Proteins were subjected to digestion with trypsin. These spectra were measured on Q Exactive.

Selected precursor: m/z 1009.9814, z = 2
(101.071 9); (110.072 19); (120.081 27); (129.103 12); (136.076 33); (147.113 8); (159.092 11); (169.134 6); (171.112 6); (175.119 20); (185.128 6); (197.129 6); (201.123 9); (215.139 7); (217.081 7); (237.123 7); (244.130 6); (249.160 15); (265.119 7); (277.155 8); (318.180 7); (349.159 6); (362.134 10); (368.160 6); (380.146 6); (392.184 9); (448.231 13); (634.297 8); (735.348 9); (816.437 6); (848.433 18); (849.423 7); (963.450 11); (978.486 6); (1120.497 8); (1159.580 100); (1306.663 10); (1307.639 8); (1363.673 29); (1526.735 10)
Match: LYDTYGFPVDLTADVC(pam)R
Assignment confidence: 0.99
Modifications: propionamide on C16; Calculated monoisotopic mass: 2017.9455 Da; Precursor error: +1.3 ppm; Bonds covered: 13 of 16; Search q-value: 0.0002; Measured neutral mass: 2017.948 Da
What each peak is: y1+ = 175.119; y2+ = 349.159; y3+ = 448.231; y5+ = 634.297; y6+ = 735.348; y7+ = 848.433; y8+ = 963.450; y10+ = 1159.580; y11+ = 1306.663; y12+ = 1363.673; y13+ = 1526.735; b2+ = 277.155; b3+ = 392.184; a2+ = 249.160; PV-CO internal = 169.134; PV internal = 197.129; LT internal = 215.139; DT internal = 217.081; TY-CO internal = 237.123; TY internal = 265.119; YDT-H2O internal = 362.134; YGF internal = 368.160; YDT internal = 380.146; imm(F) = 120.081; imm(Y) = 136.076